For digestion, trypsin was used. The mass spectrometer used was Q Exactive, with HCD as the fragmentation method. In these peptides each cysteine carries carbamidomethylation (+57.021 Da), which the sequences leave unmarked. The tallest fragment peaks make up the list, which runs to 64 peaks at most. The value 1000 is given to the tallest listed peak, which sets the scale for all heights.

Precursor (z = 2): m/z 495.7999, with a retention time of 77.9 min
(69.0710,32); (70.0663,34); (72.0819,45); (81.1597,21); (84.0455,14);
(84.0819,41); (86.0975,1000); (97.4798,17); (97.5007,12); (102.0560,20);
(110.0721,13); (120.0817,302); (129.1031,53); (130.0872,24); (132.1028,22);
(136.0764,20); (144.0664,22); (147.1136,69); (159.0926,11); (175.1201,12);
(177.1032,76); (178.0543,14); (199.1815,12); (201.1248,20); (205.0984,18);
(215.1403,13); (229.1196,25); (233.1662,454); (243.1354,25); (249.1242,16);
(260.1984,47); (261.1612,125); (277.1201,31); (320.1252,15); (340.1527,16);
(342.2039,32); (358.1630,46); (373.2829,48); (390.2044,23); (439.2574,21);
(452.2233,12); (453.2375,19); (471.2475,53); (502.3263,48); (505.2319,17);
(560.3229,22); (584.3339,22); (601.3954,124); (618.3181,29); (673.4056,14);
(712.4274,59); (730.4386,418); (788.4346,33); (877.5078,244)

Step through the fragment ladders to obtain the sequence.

The precursor sits at m/z 495.7999 with charge 2+, so the neutral mass is 989.585 Da.

We read the y series from the C-terminus, starting from water plus a proton (19.018):
y1 147.1136: +128.0958 = K
y2 260.1984: +113.0848 = L/I
y3 373.2829: +113.0845 = L/I
y4 502.3263: +129.0434 = E
y5 601.3954: +99.0691 = V
y6 730.4386: +129.0432 = E
y7 877.5078: +147.0692 = F
Gap from the last y ion to MH+: 113.08 = L/I

b ladder, starting at 1.007 for a proton, read from the N-terminus:
b2 261.1612: +260.1539 = maybe F + L/I; order not shown
b3 390.2044: +129.0432 = E
b5 618.3181: +228.1137 = maybe D + L/I, or E + V; order not shown
Last b ion to MH+ minus water: 354.26 = a gap, left open

IFEVELIK matches; calculated mass 989.580 Da. The steps do not tell L from I, so the letters chosen there are not shown by the ladders.

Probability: 0.99
Peak labels:
| m/z | ion |
|---|---|
| 72.0819 | Imm-V |
| 84.0455 | Imm-E-18 |
| 84.0819 | Imm-K-17 |
| 86.0975 | Imm-L/I |
| 102.0560 | Imm-E |
| 120.0817 | Imm-F |
| 129.1031 | y(1)-18 |
| 130.0872 | y(1)-17 |
| 147.1136 | y(1) |
| 201.1248 | int EV-28 |
| 215.1403 | int EL-28 |
| 229.1196 | int EV |
| 233.1662 | a(2) |
| 243.1354 | int EL |
| 249.1242 | int FE-28 |
| 260.1984 | y(2) |
| 261.1612 | b(2) |
| 277.1201 | int FE |
| 340.1527 | int EVE-18 |
| 342.2039 | int VEL |
| 358.1630 | int EVE |
| 373.2829 | y(3) |
| 390.2044 | b(3) |
| 439.2574 | y(7)^2 |
| 471.2475 | int EVEL |
| 502.3263 | y(4) |
| 505.2319 | int FEVE |
| 601.3954 | y(5) |
| 618.3181 | b(5) |
| 712.4274 | y(6)-18 |
| 730.4386 | y(6) |
| 877.5078 | y(7) |